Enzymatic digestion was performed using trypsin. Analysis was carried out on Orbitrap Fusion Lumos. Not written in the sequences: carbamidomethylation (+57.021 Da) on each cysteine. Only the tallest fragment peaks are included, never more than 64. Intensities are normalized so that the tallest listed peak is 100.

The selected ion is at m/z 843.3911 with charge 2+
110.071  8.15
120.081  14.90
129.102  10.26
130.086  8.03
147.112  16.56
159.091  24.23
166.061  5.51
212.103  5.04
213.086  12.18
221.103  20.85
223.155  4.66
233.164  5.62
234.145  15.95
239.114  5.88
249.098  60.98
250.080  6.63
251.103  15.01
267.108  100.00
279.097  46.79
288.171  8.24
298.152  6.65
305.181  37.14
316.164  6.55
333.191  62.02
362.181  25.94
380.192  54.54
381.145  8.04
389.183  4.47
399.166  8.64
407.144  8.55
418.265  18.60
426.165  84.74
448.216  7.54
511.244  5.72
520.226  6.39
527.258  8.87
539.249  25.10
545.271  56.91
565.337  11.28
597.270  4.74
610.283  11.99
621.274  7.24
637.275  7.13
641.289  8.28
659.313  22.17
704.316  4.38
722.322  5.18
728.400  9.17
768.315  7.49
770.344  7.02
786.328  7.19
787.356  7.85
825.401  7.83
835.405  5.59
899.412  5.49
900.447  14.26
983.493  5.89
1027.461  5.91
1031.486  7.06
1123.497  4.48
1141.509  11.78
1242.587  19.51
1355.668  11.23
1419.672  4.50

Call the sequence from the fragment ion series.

A neutral mass of 1684.768 Da follows from the precursor at m/z 843.3911 with charge 2+.

y fragments, read from the C-terminus, starting with one water and one proton (19.018):
y1 147.112: +128.094 = K
y2 333.191: +186.079 = W
y3 448.216: +115.025 = D
y4 545.271: +97.055 = P
y5 659.313: +114.042 = N
y7 900.447: +241.134 = possibly L/I + Q (order not shown)
y8 1031.486: +131.039 = M
y(n) 1419.672: +388.186 = a stretch that the mass alone does not identify
Remaining mass between the last y ion and MH+: 266.10 = possibly E + H (order not shown)

The b-ion series, read from the N-terminus, with a start of 1.007 (one proton):
b2 267.108: +266.101 = possibly E + H (order not shown)
b3 380.192: +113.084 = L/I
b(n) 786.328: +406.136 = a stretch that the mass alone does not identify
b(n) 899.412: +113.084 = L/I
b(n) 1027.461: +128.049 = Q
b(n) 1141.509: +114.048 = N

Between the cleavages of b 380.192 and y 1031.486, by the precursor mass: 275.10 = possibly M(+15.99) + Q (order not shown)

These singly charged ions give only part of the sequence: {266.101}L{275.10}MLQNPDWK. L stands for leucine or isoleucine, which have the same mass.

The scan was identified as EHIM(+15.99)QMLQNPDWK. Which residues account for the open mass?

EH accounts for the 266.101 gap (calc. 266.102).
M(+15.99)Q accounts for the 275.10 gap (calc. 275.094).
Its calculated mass is 1684.770 Da, and the precursor gives 1684.768.

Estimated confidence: high
Close rivals: EHIMQM(+15.99)LQNPDWK [very low]
Explained peaks for the leading candidate: {"imm. H": 110.071, "y1-H2O": 129.102, "y1-NH3": 130.086, "y1": 147.112, "imm. W": 159.091, "int(NP)": 212.103, "int(PD)": 213.086, "a2": 239.114, "b2-H2O": 249.098, "b2": 267.108, "y2-NH3": 316.164, "y2": 333.191, "b3-H2O": 362.181, "b3": 380.192, "int(IM(+15.99)Q)": 389.183, "int(PDW)": 399.166, "y3": 448.216, "int(IM(+15.99)QM)": 520.226, "y4-H2O": 527.258, "y4": 545.271, "b5-H2O": 637.275, "y5": 659.313, "b6-CH4SO": 722.322, "b6-H2O": 768.315, "b12++": 770.344, "b6": 786.328, "b7": 899.412, "y7": 900.447, "b8": 1027.461, "y8": 1031.486, "b9-H2O": 1123.497, "b9": 1141.509, "y10-CH4SO": 1242.587, "y11-CH4SO": 1355.668, "y11": 1419.672}